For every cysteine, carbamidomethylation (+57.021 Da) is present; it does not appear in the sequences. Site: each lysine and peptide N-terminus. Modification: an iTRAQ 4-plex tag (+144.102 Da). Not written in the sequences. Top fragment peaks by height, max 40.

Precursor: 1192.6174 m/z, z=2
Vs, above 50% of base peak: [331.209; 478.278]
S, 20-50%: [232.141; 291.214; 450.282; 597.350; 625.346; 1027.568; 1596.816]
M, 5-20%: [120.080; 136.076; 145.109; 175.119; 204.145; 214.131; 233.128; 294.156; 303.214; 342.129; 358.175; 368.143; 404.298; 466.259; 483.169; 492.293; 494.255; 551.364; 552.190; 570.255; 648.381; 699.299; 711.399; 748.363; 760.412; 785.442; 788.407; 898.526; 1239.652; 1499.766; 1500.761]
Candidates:
1. SVFFYPPYPDEIHGVFAVR (0.99)
Modified residues: only the fixed ones; Molecular formula: C114[13C]3H162N25[15N]O28; Calculated mass: 2383.2123 Da; Precursor error: +3.3 ppm; Matched intensity: 80%; Backbone bonds with an ion: 13 of 18; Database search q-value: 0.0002; Observed mass: 2383.220 Da; Residues whose order the peaks leave open: P7-Y8, P9-D10, G14-V15, F16-V18
Fragment assignments: 175.119 [y1]; 492.293 [y4]; 648.381 [y6]; 785.442 [y7]; 898.526 [y8]; 1027.568 [y9]; 1239.652 [y11]; 1499.766 [y13]; 1596.816 [y14]; 232.141 [b1]; 331.209 [b2]; 478.278 [b3]; 625.346 [b4]; 788.407 [b5]; 204.145 [a1]; 303.214 [a2]; 450.282 [a3]; 597.350 [a4]; 760.412 [a5]; 294.156 [internal HGV]; 342.129 [internal PDE]; 358.175 [internal YPP]; 570.255 [internal PPYPD]; 699.299 [internal PPYPDE]; 120.080 [F immonium]; 136.076 [Y immonium]; 145.109 [cleaved tag]; 1500.761 [y13 M+1]

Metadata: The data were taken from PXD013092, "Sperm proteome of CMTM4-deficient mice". In terms of species, the sample is from Mus musculus. Sample details: material: sperm; itraq mix: Cmtm4 knockout and wild type. Protein digestion was performed with trypsin. Tandem mass spectra were obtained on Q Exactive.